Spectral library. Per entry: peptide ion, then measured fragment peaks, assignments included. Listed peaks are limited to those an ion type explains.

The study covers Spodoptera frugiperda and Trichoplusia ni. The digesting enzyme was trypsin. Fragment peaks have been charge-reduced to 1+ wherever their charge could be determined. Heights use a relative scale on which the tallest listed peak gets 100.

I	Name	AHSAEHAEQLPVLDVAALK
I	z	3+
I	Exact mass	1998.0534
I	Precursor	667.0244
1. 129.102  4 = y1-H2O
2. 130.086  1 = y1-NH3
3. 147.112  6 = y1
4. 169.133  7 = int(PV-CO)
5. 181.108  5 = a2
6. 197.128  7 = int(PV)
7. 209.103  22 = b2
8. 214.154  1 = int(QL-CO)
9. 242.149  2 = int(QL)
10. 258.110  2 = int(EQ)
11. 260.197  4 = y2
12. 296.135  2 = b3
13. 310.214  3 = int(LPV)
14. 317.141  9 = b6 2+
15. 331.234  5 = y3
16. 352.659  5 = b7 2+
17. 357.178  2 = int(DVAA)
18. 402.273  5 = y4
19. 408.173  2 = b8-H2O 2+
20. 425.240  13 = int(PVLD)
21. 496.216  8 = b5
22. 501.339  7 = y5
23. 528.748  2 = b10-H2O 2+
24. 595.347  5 = int(PVLDVA)
25. 616.371  6 = y6
26. 633.274  6 = b6
27. 704.319  4 = b7
28. 729.452  20 = y7
29. 828.523  12 = y8
30. 833.356  35 = b8
31. 925.573  100 = y9
32. 943.399  10 = b9-H2O
33. 961.414  75 = b9
34. 1038.667  7 = y10
35. 1074.496  12 = b10
36. 1295.751  2 = y12
37. 1498.732  7 = b14
38. 1790.969  8 = y17
END
ID confidence: confident